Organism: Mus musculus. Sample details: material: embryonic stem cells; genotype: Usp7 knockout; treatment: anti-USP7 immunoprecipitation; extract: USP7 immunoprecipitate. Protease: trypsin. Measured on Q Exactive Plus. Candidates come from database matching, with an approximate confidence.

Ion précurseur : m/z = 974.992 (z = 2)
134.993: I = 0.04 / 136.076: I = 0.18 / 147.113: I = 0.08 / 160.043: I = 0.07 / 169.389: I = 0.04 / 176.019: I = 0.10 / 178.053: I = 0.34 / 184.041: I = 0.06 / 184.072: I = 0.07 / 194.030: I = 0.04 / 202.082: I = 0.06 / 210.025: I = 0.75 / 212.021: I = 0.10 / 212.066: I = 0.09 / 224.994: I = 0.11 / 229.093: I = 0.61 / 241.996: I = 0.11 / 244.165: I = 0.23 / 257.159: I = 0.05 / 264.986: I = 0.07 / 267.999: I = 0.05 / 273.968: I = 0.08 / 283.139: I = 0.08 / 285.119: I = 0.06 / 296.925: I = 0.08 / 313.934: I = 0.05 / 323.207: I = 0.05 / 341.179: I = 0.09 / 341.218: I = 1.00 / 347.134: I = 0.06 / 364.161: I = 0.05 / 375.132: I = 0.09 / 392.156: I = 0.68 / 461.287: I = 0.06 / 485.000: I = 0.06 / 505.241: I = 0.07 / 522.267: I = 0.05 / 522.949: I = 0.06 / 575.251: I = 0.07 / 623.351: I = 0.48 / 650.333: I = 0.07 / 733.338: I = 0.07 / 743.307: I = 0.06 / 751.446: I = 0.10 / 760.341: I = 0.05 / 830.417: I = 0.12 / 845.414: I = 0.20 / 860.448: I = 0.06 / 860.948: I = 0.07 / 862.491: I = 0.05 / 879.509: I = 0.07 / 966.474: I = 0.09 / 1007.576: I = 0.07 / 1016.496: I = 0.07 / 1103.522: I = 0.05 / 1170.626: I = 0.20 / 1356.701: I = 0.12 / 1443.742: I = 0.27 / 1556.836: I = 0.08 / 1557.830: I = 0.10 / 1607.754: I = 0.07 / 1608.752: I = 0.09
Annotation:
147.113: y1 +K
244.165: y2 +P
341.218: y3 +P
623.351: y6 +PGQ
751.446: y7 +K
879.509: y8 +Q
1007.576: y9 +Q
1608.752: b13
323.207: y3-H2O
966.474: parent-NH3²⁺
283.139: PGQ internal
Candidates, best first:
1) ISFM(+15.99)NWFQQKPGQPPK | 0.75
2) ISFMNW(+15.99)FQQKPGQPPK | 0.10
The peaks do not settle the modification site.